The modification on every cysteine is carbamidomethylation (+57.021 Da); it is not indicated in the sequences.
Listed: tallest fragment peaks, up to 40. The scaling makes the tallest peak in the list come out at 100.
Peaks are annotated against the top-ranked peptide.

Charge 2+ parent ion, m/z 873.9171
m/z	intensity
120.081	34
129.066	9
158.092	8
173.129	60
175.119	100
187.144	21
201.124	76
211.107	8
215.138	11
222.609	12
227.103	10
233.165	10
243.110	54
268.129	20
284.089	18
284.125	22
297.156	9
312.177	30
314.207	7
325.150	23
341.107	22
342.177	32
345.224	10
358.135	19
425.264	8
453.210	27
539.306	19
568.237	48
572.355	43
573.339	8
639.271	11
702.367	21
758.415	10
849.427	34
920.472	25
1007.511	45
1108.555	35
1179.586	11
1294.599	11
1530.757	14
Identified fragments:
y1 +R	175.119
y2 +H	312.177
y3 +L	425.264
y4 +N	539.306
y5 +Y	702.367
y6 +F	849.427
y7 +A	920.472
y8 +S	1007.511
y9 +T	1108.555
y10 +A	1179.586
y11 +D	1294.599
b2 +(-17.03)-QV	211.107
b3 +G	268.129
b4 +G	325.150
b5 +Q	453.210
b6 +D	568.237
b7 +A	639.271
y1-17	158.092
a4	297.156
internal GGQ	243.110
internal VGGQ	342.177
internal GGQD	358.135
imm. F	120.081
Top candidate: (-17.03)-QVGGQDATSAFYNLHR (confidence 0.99)
Backbone bonds with an ion: 14 of 15; Source protein: Cytochrome b5 heme-binding domain-containing protein (SMACR_05553, A0A8S9A050); Position in protein: 53-68; Protein's organism: Sordaria macrospora; Observed mass: 1745.820 Da

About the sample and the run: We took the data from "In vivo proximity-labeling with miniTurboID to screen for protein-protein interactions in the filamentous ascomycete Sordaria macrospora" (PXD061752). The sample derives from Sordaria macrospora. Proximity labeling (BioID) with a smaller miniTurboID biotin ligase was tested in the filamentous fungus Sordaria macrospora, using the STRIPAK interactor SCI1 as bait. Strains expressing SCI1-TurboID, SCI1-miniTurboID (complementing a sci1 deletion) or free TurboID (control) were grown in three biological replicates, and biotinylated proteins were enriched and identified by label-free LC-MS. Sample details: material: mycelium, biotin affinity-enriched proteins; medium: Biomalt maize medium. Proteins were digested with trypsin. Measurements were performed with Q Exactive HF as the instrument. Note that fragments of known charge are reported as if singly charged.